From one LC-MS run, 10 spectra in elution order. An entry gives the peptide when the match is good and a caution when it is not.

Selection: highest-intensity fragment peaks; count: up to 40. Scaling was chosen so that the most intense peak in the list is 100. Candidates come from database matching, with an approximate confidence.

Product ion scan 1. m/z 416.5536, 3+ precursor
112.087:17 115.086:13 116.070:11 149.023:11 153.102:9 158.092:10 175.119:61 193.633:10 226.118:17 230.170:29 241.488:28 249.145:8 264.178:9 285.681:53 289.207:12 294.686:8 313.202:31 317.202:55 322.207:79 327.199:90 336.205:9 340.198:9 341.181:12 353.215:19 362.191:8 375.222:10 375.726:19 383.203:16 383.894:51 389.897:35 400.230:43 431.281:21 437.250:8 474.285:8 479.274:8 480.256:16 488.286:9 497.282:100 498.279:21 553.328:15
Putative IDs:
1) (+229.16)-SPRT(+79.97)PPQR (confident, 99%)
Modifications: a TMT 6/10/11-plex tag on the N-terminus and phosphorylation on T4
Order taken from the database: P2-R3, P6-Q7
Labelled peaks: y1 at 175.119, y3 at 400.230, y4 at 497.282, y4^2 at 249.145, b1 at 317.202, b3^2 at 285.681, y1-NH3 at 158.092, y3-NH3 at 383.203, y4-H2O at 479.274, y4-NH3 at 480.256, b3-NH3 at 553.328, b4-H3PO4^2 at 327.199, b5-H3PO4^2 at 375.726, b7-H3PO4^2 at 488.286, a1 at 289.207, parent-H3PO4^3 at 383.894, PQ internal at 226.118, imm(R-NH3) at 112.087, whole tag at 230.170

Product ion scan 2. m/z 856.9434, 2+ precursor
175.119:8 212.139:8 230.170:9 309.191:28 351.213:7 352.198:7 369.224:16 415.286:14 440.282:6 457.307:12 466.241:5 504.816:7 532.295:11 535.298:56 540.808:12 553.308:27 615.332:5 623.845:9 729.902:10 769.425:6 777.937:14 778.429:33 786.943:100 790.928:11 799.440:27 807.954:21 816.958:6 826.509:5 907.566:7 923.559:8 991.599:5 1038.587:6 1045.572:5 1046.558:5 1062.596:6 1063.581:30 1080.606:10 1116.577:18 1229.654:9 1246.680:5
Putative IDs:
1) (+229.16)-ARPAPSRDPS(+79.97)PPR (fairly confident, 90%)
Modifications: a TMT 6/10/11-plex tag on the N-terminus and phosphorylation on S10
Order taken from the database: A1-R2, P3-D8, P9-S10
Labelled peaks: y1 at 175.119, y3 at 369.224, b2 at 457.307, b8 at 1080.606, b8^2 at 540.808, y3-H2O at 351.213, y3-NH3 at 352.198, y5-H3PO4 at 535.298, b2-NH3 at 440.282, b8-H2O at 1062.596, b8-NH3 at 1063.581, b8-NH3^2 at 532.295, b10-H3PO4 at 1246.680, b10-H3PO4^2 at 623.845, parent-H3PO4^2 at 807.954, whole tag at 230.170

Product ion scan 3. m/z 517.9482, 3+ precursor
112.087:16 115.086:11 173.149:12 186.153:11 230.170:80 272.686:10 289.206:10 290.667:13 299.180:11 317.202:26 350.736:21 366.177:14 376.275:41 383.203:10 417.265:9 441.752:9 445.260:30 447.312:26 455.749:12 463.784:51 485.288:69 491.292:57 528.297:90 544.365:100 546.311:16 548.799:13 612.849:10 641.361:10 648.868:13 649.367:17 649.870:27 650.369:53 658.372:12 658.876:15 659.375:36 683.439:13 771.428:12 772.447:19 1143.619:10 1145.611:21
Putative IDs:
1) (+229.16)-SQT(+79.97)PERPAK(+229.16) (confident, 99%)
Modifications: a TMT 6/10/11-plex tag on the N-terminus, phosphorylation on T3 and a TMT 6/10/11-plex tag on K9
Order taken from the database: P4-E5
Labelled peaks: y1 at 376.275, y2 at 447.312, y3 at 544.365, y3^2 at 272.686, y4^2 at 350.736, y6^2 at 463.784, b1 at 317.202, b2 at 445.260, y4-NH3 at 683.439, b3-H3PO4 at 528.297, b6-H3PO4^2 at 455.749, a1 at 289.206, a2 at 417.265, parent-H3PO4^3 at 485.288, PER internal at 383.203, imm(R-NH3) at 112.087, whole tag at 230.170

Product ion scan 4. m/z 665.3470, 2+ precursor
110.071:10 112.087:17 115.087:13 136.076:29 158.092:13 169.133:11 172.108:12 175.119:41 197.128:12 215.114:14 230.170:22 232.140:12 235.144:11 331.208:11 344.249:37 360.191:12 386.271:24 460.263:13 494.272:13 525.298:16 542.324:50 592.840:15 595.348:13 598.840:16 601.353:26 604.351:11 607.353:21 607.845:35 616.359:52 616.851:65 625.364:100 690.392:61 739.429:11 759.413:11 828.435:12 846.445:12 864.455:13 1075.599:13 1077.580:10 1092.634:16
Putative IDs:
1) (+229.16)-RSS(+79.97)PVYVGR (confident, 98%)
Modifications: a TMT 6/10/11-plex tag on the N-terminus and phosphorylation on S3
Order taken from the database: S2-S3, P4-V5
Labelled peaks: y1 at 175.119, y2 at 232.140, y3 at 331.208, y4 at 494.272, y6 at 690.392, b1 at 386.271, y1-NH3 at 158.092, y2-NH3 at 215.114, y7-H3PO4 at 759.413, y8-H3PO4 at 846.445, b3-H3PO4 at 542.324, parent-H3PO4^2 at 616.359, PVY internal at 360.191, imm(R-NH3) at 112.087, imm(Y) at 136.076, whole tag at 230.170

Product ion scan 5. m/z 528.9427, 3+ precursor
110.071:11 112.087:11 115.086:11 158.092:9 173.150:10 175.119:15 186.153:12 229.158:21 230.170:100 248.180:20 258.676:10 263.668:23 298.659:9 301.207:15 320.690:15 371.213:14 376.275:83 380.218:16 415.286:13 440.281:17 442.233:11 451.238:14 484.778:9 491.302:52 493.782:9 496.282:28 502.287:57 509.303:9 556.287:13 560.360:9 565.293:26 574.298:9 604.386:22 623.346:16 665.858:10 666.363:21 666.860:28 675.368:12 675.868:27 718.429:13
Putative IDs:
1) (+229.16)-ARS(+79.97)NENLDK(+229.16) (confident, 99%)
Modifications: a TMT 6/10/11-plex tag on the N-terminus, phosphorylation on S3 and a TMT 6/10/11-plex tag on K9
Order taken from the database: S3-E5
Labelled peaks: y1 at 376.275, y2 at 491.302, y3 at 604.386, y4 at 718.429, b1 at 301.207, b2^2 at 229.158, b2-NH3 at 440.281, b3-H3PO4^2 at 263.668, b4-H3PO4^2 at 320.690, b6-H3PO4^2 at 442.233, b8-H3PO4^2 at 556.287, parent-H3PO4^3 at 496.282, imm(R-NH3) at 112.087, whole tag at 230.170

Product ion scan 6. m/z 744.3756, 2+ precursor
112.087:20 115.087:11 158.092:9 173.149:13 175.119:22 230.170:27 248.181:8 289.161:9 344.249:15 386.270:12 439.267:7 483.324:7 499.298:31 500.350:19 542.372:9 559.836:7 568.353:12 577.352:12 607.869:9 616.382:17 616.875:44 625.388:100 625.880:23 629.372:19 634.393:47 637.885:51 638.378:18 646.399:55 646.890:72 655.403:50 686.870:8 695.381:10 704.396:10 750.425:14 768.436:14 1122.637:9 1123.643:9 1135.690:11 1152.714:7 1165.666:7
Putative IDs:
1) (+229.16)-RRS(+79.97)LS(+79.97)PLGGR (fairly confident, 90%)
Modifications: a TMT 6/10/11-plex tag on the N-terminus, phosphorylation on S3 and phosphorylation on S5
Order taken from the database: S3-S5, P6-L7
Labelled peaks: y1 at 175.119, y3 at 289.161, y5 at 499.298, b1 at 386.270, b2 at 542.372, y1-NH3 at 158.092, parent-H3PO4^2 at 695.381, imm(R-NH3) at 112.087, whole tag at 230.170

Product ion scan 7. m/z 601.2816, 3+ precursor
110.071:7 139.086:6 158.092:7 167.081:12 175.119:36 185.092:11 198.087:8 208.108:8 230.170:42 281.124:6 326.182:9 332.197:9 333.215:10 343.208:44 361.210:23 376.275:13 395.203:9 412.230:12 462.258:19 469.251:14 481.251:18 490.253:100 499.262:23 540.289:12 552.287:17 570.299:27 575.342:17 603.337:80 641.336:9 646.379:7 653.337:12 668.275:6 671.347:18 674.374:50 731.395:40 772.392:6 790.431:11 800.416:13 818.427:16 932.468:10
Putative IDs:
1) (+229.16)-MELAGSNTTASS(+79.97)PAR (fairly confident, 95%)
Modifications: a TMT 6/10/11-plex tag on the N-terminus and phosphorylation on S12
Order taken from the database: A10-S12, P13-A14
Labelled peaks: y1 at 175.119, y3 at 343.208, y6 at 668.275, b1 at 361.210, b2 at 490.253, b3 at 603.337, b4 at 674.374, b5 at 731.395, b6 at 818.427, b7 at 932.468, y1-NH3 at 158.092, y3-NH3 at 326.182, y4-H3PO4 at 412.230, y5-H3PO4 at 499.262, y6-H3PO4 at 570.299, y7-H3PO4 at 671.347, y8-H3PO4 at 772.392, b6-H2O at 800.416, a1 at 333.215, a2 at 462.258, a3 at 575.342, a4 at 646.379, a6 at 790.431, whole tag at 230.170

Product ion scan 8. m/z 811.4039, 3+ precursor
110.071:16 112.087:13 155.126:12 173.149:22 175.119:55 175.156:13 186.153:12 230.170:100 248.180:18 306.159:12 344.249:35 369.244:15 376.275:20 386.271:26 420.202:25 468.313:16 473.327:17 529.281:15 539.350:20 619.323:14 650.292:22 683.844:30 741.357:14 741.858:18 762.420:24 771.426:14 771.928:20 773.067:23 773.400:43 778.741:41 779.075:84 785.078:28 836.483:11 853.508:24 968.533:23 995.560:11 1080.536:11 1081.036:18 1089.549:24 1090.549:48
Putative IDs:
1) (+229.16)-RVALS(+79.97)DDETK(+229.16)ETENMR (confident, 99%)
Modifications: a TMT 6/10/11-plex tag on the N-terminus, phosphorylation on S5 and a TMT 6/10/11-plex tag on K10
Order taken from the database: V2-D6, T9-E11, T12-E13
Labelled peaks: y1 at 175.119, y2 at 306.159, y3 at 420.202, y5 at 650.292, y8^2 at 619.323, y9^2 at 683.844, y10^2 at 741.357, b1 at 386.271, b2-NH3 at 468.313, b3-NH3 at 539.350, b6-H3PO4 at 853.508, b7-H3PO4 at 968.533, parent-H3PO4^3 at 778.741, imm(R-NH3) at 112.087, whole tag at 230.170, y10^2 isotope at 741.858, parent-H3PO4^3 isotope at 779.075

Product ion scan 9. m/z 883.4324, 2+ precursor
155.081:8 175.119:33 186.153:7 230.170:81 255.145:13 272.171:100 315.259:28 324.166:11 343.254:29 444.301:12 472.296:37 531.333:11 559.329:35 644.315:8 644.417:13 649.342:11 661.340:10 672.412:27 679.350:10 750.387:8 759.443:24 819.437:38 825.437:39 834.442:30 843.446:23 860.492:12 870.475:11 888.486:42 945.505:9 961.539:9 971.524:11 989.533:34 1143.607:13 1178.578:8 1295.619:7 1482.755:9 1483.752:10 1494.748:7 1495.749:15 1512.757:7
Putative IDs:
1) (+229.16)-LESLSETPGPSS(+79.97)PR (fairly confident, 90%)
2) (+229.16)-LESLSETPGPS(+79.97)SPR (doubtful, 5%)
Modifications: a TMT 6/10/11-plex tag on the N-terminus and phosphorylation on S12
Order taken from the database: P8-G9, P10-S12
Labelled peaks, taking the likeliest candidate: y1 at 175.119, y2 at 272.171, b1 at 343.254, b2 at 472.296, b3 at 559.329, b4 at 672.412, b5 at 759.443, b6 at 888.486, b7 at 989.533, b9 at 1143.607, y2-NH3 at 255.145, y7-H3PO4 at 679.350, b6-H2O at 870.475, b7-H2O at 971.524, a1 at 315.259, a2 at 444.301, a3 at 531.333, a4 at 644.417, a6 at 860.492, a7 at 961.539, parent-H3PO4^2 at 834.442, PG internal at 155.081, whole tag at 230.170

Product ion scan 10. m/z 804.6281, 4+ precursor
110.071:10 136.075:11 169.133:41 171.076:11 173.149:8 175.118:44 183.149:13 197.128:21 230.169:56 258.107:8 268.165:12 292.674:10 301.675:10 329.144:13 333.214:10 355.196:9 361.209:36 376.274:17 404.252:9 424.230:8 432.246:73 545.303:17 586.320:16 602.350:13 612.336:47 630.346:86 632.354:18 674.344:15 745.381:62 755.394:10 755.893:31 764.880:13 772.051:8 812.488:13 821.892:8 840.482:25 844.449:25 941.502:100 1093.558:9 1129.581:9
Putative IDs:
1) (+229.16)-MAPTPIPTRS(+79.97)PS(+79.97)DSSTASTPVAEQIER (tentative, 40%)
2) (+229.16)-MAPTPIPTRS(+79.97)PSDSS(+79.97)TASTPVAEQIER (doubtful, 10%)
3) (+229.16)-MAPTPIPTRS(+79.97)PSDS(+79.97)STASTPVAEQIER (doubtful, 10%)
4) (+229.16)-MAPTPIPTRS(+79.97)PSDSST(+79.97)ASTPVAEQIER (doubtful, 10%)
5) anything else (doubtful, 30%)
Labelled peaks, taking the likeliest candidate: y1 at 175.118, y4 at 545.303, y5 at 674.344, y6 at 745.381, y7 at 844.449, y8 at 941.502, y10 at 1129.581, b1 at 361.209, b2 at 432.246, b4 at 630.346, b6 at 840.482, b4-H2O at 612.336, b10-H3PO4^2 at 632.354, b13-H3PO4^2 at 821.892, a1 at 333.214, a2 at 404.252, a4 at 602.350, a6 at 812.488, PV-CO internal at 169.133, PV internal at 197.128, EQ internal at 258.107, PVA internal at 268.165, AEQ internal at 329.144, whole tag at 230.169

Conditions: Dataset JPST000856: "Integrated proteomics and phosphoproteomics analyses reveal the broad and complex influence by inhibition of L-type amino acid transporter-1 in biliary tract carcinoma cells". The sample was taken from Homo sapiens. Experimental condition: strain: HuCCT1; material: biliary tract cancer cells; extract: IMAC phosphopeptide enrichment. Peptides were generated by digestion with trypsin. Recorded on Q Exactive.